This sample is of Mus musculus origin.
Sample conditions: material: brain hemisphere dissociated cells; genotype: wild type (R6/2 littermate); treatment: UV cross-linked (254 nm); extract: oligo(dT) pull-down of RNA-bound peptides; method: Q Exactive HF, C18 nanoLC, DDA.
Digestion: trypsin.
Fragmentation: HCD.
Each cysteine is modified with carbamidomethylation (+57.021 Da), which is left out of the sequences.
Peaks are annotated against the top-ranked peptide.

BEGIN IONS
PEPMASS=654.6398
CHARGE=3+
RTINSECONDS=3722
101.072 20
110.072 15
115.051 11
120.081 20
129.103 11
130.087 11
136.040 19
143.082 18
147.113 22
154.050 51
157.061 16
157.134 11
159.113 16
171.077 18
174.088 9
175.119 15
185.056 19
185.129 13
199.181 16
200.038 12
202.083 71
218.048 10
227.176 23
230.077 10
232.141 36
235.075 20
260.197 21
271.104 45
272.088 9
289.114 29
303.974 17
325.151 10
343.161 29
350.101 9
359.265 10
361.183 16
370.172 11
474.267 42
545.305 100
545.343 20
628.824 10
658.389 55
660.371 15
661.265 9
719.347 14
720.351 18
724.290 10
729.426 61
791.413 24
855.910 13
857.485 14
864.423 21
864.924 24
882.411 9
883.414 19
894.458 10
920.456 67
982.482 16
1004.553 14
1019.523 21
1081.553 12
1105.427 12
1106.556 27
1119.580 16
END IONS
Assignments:
m/z 101.07: Q immonium
m/z 110.07: H immonium
m/z 120.08: F immonium
m/z 171.08: b2-CH4SO+
m/z 175.12: y1+
m/z 232.14: y2+
m/z 235.08: b2+
m/z 350.10: b3+
m/z 361.18: y3+
m/z 474.27: y4+
m/z 545.31: y5+
m/z 628.82: y11++
m/z 658.39: y6+
m/z 729.43: y7+
m/z 855.91: y15-NH3++
m/z 857.49: y8+
m/z 864.42: y15++
m/z 864.92: y15++ isotope
m/z 1004.55: y9+
m/z 1105.43: b9+
m/z 1119.58: y10+
Match: SM(+15.99)DELNHDFQALALEGR, 0.99
PTMs: oxidation on M2
Calculated monoisotopic mass: 1960.8949 Da
Precursor mass error: +1.4 ppm
Explained intensity: 40%
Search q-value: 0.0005
Taxon: Mus musculus
Neutral mass: 1960.898 Da
Residues whose order the peaks leave open: S1-M2, E4-N6